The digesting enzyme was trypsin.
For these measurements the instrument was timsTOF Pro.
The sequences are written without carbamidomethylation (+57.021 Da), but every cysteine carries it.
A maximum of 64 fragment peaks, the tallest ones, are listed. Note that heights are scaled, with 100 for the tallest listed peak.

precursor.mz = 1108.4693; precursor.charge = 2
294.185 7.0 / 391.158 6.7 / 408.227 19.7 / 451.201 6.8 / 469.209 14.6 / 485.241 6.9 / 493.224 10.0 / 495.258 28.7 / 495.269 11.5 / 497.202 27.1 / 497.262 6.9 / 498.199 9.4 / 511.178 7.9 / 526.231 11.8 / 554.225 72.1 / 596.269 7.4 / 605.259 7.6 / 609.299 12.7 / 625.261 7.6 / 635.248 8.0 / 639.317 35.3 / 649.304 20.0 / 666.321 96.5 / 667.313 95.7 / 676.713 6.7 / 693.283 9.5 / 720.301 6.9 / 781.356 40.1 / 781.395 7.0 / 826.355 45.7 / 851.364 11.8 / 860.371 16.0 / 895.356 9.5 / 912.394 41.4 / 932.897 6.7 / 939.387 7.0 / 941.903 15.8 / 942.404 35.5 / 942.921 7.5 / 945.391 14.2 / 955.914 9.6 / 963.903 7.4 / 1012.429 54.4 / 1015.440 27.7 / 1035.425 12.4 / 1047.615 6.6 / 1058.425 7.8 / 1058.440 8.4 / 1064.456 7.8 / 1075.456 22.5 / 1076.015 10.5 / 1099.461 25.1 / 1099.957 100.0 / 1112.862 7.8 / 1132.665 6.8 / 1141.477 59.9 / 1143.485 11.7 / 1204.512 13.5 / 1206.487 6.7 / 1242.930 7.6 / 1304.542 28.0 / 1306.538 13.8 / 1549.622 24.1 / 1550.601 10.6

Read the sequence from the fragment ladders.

Given a precursor m/z of 1108.4693 and a charge of 2+, the neutral mass equals 2214.924 Da.

Reading the y ions from the C-terminus, with water plus a proton (19.018) as the start:
y2 294.185: +275.167 = tentatively F + K, order unknown
y3 408.227: +114.042 = N
y4 495.258: +87.031 = S
y5 609.299: +114.041 = N
y6 666.321: +57.022 = G
y7 826.355: +160.034 = C(+57.02)
y8 1012.429: +186.074 = W
y9 1141.477: +129.048 = E
y10 1304.542: +163.065 = Y
y12 1549.622: +245.080 = tentatively M + N, order unknown
Whole peptide (MH+) minus the last y ion: 666.31 = an unread stretch

Take a proton (1.007) as the start and read the b series from the N-terminus:
b ion 497.202: +496.195 = an unread stretch
b ion 554.225: +57.023 = G
b ion 667.313: +113.088 = L/I
b ion 781.356: +114.043 = N
b ion 912.394: +131.038 = M
b ion 1075.456: +163.062 = Y
b ion 1204.512: +129.056 = E

That gives <gap 496.195>GLNMYEWCGNSN<gap 275.167>; these steps do not settle the rest. Read L as L or I.

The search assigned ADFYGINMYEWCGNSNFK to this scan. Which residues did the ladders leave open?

- ADFY: calculated 496.196, observed 496.195
- FK: calculated 275.163, observed 275.167
The peptide's calculated mass is 2214.914 Da.

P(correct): 99%
Ion assignments: y(2) at 294.185, y(3) at 408.227, a(4) at 469.209, y(4) at 495.258, b(4) at 497.202, a(5) at 526.231, b(5) at 554.225, y(5) at 609.299, a(6) at 639.317, b(6)-18 at 649.304, y(6) at 666.321, b(6) at 667.313, b(7) at 781.356, y(7) at 826.355, y(14)-18(2+) at 851.364, y(14)(2+) at 860.371, b(8)-17 at 895.356, b(8) at 912.394, y(15)-18(2+) at 932.897, y(15)(2+) at 941.903, y(8) at 1012.429, y(16)(2+) at 1015.440, b(9)-17 at 1058.425, b(9) at 1075.456, p-18(2+) at 1099.461, p-17(2+) at 1099.957, y(9) at 1141.477, b(10) at 1204.512, y(10) at 1304.542, y(12) at 1549.622, b(12) at 1550.601